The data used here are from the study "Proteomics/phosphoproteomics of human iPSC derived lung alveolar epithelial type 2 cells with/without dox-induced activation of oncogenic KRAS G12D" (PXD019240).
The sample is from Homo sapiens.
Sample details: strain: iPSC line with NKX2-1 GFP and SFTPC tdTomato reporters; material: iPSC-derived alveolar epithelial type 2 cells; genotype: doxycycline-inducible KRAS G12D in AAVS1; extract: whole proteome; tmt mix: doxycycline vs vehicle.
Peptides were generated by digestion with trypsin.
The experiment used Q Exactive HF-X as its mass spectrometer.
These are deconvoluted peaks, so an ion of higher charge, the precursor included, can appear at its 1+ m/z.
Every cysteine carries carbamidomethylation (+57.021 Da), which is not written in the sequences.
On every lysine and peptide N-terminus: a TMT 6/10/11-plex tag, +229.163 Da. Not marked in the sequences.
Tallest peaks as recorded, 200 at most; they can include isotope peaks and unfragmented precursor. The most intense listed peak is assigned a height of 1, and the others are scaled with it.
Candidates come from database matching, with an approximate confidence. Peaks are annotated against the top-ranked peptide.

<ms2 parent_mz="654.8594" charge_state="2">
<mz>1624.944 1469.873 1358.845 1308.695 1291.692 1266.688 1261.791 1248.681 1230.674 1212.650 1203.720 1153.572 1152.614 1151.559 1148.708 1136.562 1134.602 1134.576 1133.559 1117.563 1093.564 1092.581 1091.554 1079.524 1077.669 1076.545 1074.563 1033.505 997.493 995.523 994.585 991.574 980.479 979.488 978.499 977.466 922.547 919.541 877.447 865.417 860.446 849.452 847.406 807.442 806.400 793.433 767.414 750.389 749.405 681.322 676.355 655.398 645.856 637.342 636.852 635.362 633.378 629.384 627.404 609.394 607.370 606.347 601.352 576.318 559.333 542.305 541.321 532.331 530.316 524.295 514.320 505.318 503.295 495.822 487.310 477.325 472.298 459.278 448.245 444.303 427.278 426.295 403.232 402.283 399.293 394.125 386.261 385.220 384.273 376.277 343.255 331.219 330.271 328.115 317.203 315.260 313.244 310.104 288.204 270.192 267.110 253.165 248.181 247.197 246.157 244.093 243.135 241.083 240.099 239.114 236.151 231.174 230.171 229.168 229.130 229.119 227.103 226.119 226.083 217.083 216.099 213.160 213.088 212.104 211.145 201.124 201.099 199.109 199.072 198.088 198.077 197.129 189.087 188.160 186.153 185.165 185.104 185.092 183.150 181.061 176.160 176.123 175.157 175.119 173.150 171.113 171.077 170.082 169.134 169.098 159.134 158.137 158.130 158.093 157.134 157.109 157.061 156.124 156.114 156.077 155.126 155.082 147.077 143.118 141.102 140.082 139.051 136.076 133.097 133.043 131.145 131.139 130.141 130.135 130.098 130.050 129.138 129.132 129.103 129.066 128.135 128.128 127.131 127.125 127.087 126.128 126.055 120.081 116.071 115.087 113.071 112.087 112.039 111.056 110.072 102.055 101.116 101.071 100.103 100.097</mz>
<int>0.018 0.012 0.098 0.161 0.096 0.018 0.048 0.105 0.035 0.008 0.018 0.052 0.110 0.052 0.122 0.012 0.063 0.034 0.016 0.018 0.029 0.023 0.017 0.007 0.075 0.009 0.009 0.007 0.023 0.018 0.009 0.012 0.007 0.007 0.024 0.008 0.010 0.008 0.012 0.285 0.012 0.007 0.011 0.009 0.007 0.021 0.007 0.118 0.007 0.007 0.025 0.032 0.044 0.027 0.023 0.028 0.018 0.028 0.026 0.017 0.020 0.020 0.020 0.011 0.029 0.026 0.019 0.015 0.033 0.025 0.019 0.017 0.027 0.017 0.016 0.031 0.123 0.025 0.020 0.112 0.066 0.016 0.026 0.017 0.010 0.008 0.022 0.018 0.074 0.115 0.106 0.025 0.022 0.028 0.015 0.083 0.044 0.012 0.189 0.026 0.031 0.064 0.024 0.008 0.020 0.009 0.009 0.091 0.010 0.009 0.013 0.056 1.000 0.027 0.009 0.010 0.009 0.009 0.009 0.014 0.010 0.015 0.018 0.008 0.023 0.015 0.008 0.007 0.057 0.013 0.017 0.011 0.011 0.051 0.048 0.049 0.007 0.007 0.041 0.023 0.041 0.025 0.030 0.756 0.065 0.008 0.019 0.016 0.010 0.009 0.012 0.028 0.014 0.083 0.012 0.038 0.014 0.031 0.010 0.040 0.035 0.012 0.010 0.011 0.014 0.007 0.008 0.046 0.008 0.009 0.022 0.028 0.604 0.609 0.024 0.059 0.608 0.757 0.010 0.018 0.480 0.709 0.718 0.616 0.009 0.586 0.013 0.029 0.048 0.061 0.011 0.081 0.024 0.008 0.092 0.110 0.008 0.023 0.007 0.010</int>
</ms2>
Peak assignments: 102.055 (immonium E) | 112.087 (immonium R-NH3) | 126.128 (tag reporter) | 127.125 (tag reporter) | 127.131 (tag reporter) | 128.128 (tag reporter) | 128.135 (tag reporter) | 129.132 (tag reporter) | 129.138 (tag reporter) | 130.135 (tag reporter) | 130.141 (tag reporter) | 131.139 (tag reporter) | 131.145 (tag reporter) | 136.076 (immonium Y) | 157.109 (y1-H2O) | 158.093 (y1-NH3) | 175.119 (y1) | 176.123 (y1 isotope) | 230.171 (tag ion) | 231.174 (tag ion isotope) | 315.260 (a1) | 331.219 (y2) | 343.255 (b1) | 385.220 (internal DLR) | 394.125 (internal YDD) | 426.295 (y3-H2O) | 427.278 (y3-NH3) | 444.303 (y3) | 472.298 (b2) | 541.321 (y4-H2O) | 542.305 (y4-NH3) | 559.333 (y4) | 607.370 (a3) | 635.362 (b3) | 645.856 (precursor-H2O 2+) | 750.389 (b4) | 847.406 (b5-H2O) | 865.417 (b5) | 978.499 (b6) | 1134.602 (b7)
Suggested sequence: LEYDDLRR
Confidence in the match: 0.99
Modifications: only the fixed ones
Elemental formula: C54[13C]4H94N15[15N]O18
Precursor mass error: +0.5 ppm
Share of listed intensity explained: 68%
Bond coverage: 7 of 7
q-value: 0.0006
Source protein: Desmoplakin (DSP, P15924)
Protein positions: 1729-1736
Species: Homo sapiens
Precursor neutral mass: 1307.704 Da
Order taken from the database: none